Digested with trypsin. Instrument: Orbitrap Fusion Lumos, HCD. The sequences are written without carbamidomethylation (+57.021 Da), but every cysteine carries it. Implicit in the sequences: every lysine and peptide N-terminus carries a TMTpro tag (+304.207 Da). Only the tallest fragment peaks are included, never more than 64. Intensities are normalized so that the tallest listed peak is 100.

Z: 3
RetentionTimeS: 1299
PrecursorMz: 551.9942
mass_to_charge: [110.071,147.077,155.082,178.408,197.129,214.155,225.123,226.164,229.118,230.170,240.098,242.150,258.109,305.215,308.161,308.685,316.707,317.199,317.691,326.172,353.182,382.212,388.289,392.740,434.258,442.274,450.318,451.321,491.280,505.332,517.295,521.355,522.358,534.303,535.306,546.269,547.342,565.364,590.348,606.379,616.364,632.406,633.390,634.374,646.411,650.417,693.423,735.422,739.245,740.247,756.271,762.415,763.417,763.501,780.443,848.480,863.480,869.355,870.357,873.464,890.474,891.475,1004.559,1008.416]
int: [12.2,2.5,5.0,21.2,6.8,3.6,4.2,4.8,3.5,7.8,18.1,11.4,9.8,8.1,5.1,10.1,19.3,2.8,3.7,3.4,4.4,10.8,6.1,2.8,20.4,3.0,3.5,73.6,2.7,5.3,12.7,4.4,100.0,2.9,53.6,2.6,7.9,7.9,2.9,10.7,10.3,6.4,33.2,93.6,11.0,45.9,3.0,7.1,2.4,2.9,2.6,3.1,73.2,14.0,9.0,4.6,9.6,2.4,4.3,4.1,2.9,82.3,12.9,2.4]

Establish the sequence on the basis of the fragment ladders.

The precursor ion at m/z 551.9942 carries charge 3+, so its neutral mass is 1652.961 Da.

y series, reading in from the C-terminus, initial value water plus a proton (19.018):
y1 451.321: +432.303 = K(+304.21)
y2 522.358: +71.037 = A
y3 650.417: +128.059 = Q
y4 763.501: +113.084 = L/I
MH+ exceeds the last y ion by 890.47, corresponding to a gap (residues unknown)

From the N-terminus, the b series, with one proton (1.007) as its origin:
b1 434.258: +433.251 = E with the terminal +304.21
b2 535.306: +101.048 = T
b3 634.374: +99.068 = V
b4 763.417: +129.043 = E
b5 891.475: +128.058 = Q
b6 1004.559: +113.084 = L/I
Gap from the last b ion to MH+ - H2O: 631.40 = a gap (residues unknown)

The match is the peptide ETVEQLQAK. Its calculated mass is 1652.959 Da. Note that the steps do not separate L from I.

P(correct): 0.99
Marked peaks: 214.155 [int QL-CO] | 226.164 [y1++] | 229.118 [int VE] | 240.098 [int EQ-H2O] | 242.150 [int QL] | 258.109 [int EQ] | 305.215 [tag ion] | 317.199 [y3-NH3++] | 434.258 [b1] | 451.321 [y1] | 505.332 [y2-NH3] | 517.295 [b2-H2O] | 522.358 [y2] | 535.306 [b2] | 606.379 [a3] | 616.364 [b3-H2O] | 632.406 [y3-H2O] | 633.390 [y3-NH3] | 634.374 [b3] | 650.417 [y3] | 735.422 [a4] | 763.417 [b4] | 763.501 [y4] | 863.480 [a5] | 873.464 [b5-H2O] | 891.475 [b5] | 1004.559 [b6]